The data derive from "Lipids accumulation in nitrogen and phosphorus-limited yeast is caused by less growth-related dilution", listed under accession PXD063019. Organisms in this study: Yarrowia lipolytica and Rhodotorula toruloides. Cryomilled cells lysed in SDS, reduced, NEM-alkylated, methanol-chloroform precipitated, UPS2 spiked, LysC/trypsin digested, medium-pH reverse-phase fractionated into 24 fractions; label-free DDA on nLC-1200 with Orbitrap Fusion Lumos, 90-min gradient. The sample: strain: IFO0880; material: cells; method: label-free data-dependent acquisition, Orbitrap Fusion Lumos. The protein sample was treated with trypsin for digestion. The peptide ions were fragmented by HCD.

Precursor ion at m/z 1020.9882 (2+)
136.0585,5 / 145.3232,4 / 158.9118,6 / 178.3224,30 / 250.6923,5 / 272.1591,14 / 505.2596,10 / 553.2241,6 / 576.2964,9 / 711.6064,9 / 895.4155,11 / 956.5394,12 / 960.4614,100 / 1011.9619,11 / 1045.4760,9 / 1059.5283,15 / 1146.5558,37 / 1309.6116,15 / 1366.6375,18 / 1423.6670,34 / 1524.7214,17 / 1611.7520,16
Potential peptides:
1. SALASSTGGYSVPDATATAGEK: high
Modified residues: none
Calculated mass: 2039.9647 Da
Mass error: -1.4 ppm
Bond coverage: 11 of 21
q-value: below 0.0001
Explained peaks: 960.46 y10, 1146.56 y12, 1423.67 y15, 1366.64 y14, 1524.72 y16, 1611.75 y17, 1059.53 y11, 1309.61 y13, 272.16 b3, 895.42 b10, 505.26 y5, 576.30 y6